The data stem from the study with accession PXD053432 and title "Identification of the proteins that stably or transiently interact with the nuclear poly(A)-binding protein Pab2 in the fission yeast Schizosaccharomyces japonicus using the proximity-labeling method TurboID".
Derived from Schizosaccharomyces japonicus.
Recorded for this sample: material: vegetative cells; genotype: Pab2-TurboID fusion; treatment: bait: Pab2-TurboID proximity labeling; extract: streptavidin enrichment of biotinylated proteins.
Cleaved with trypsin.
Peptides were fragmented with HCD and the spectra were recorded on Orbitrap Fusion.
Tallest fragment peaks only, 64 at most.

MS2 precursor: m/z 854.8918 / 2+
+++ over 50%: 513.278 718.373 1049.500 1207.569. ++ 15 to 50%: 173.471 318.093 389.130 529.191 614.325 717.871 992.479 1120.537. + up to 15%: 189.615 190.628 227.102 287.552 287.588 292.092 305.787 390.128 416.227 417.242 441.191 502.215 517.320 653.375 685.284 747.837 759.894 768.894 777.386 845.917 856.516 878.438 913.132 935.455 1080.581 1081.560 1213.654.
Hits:
- SDDALSAGGGTYTPPGSR	0.99
Modified residues: none
Formula: C70H109N21O29
Calculated monoisotopic mass: 1707.7700 Da
Mass error: -0.6 ppm
Share of listed intensity explained: 57%
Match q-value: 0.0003
Source protein: Uncharacterized protein (eap1, B6K6G0)
Position in protein: 94-111
Organism: Schizosaccharomyces japonicus
Precursor neutral mass: 1707.769 Da
Assignments: 1049.500 y11 | 513.278 y5 | 1207.569 y13 | 1120.537 y12 | 992.479 y10 | 389.130 b4 | 614.325 y6 | 318.093 b3 | 935.455 y9 | 777.386 y7 | 878.438 y8 | 416.227 y4 | 502.215 b5